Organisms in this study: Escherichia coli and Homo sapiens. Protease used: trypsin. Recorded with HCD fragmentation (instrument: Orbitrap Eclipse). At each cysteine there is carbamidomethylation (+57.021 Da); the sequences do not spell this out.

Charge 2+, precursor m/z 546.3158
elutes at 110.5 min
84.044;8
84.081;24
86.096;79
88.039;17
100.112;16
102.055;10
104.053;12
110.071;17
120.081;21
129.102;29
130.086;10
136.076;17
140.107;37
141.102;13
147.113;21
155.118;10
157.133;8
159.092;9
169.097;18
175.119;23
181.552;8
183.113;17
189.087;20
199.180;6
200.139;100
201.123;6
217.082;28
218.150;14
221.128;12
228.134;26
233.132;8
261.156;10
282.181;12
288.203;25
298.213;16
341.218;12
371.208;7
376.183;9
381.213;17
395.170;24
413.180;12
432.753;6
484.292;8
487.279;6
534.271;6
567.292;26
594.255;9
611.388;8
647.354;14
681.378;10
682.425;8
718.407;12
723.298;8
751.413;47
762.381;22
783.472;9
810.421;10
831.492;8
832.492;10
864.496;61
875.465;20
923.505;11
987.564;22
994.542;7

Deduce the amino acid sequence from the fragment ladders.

The precursor, m/z 546.3158 with charge state 2+, has neutral mass 1090.617 Da.

y series from the C-terminal end, starting value H2O + H+ (19.018):
y1 147.113: +128.095 = K
y2 218.150: +71.037 = A
y3 381.213: +163.063 = Y
y4 567.292: +186.079 = W
y? 751.413: +184.121 = a gap, perhaps A + L/I
y? 864.496: +113.083 = L/I
Last y ion to whole peptide (MH+): 227.13 = a gap, perhaps A + R, or L/I + N, or Q + V

Here is the b series, read from the N-terminus and starting from a proton (1.007):
b2 228.134: +227.127 = a gap, perhaps A + R, or L/I + N, or Q + V
b3 341.218: +113.084 = L/I

The steps fix <227.127>L<184.121>WYAK, where a mass stands for residues that they leave open. L is written for L/I.

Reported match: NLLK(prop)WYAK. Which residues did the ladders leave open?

The gap of 227.127 is NL, calculated 227.127.
The gap of 184.121 is K(prop), calculated 184.121.
Its calculated mass is 1090.618 Da, and the precursor gives 1090.617.

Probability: 90%
Explained peaks:
| m/z | ion |
|---|---|
| 84.081 | immonium K-NH3 |
| 86.096 | immonium L/I |
| 129.102 | y1-H2O |
| 130.086 | y1-NH3 |
| 136.076 | immonium Y |
| 147.113 | y1 |
| 159.092 | immonium W |
| 200.139 | a2 |
| 201.123 | y2-NH3 |
| 218.150 | y2 |
| 228.134 | b2 |
| 341.218 | b3 |
| 381.213 | y3 |
| 432.753 | y6 2+ |
| 484.292 | int. LK(prop)W |
| 534.271 | int. K(prop)WY |
| 567.292 | y4 |
| 647.354 | int. LK(prop)WY |
| 751.413 | y5 |
| 864.496 | y6 |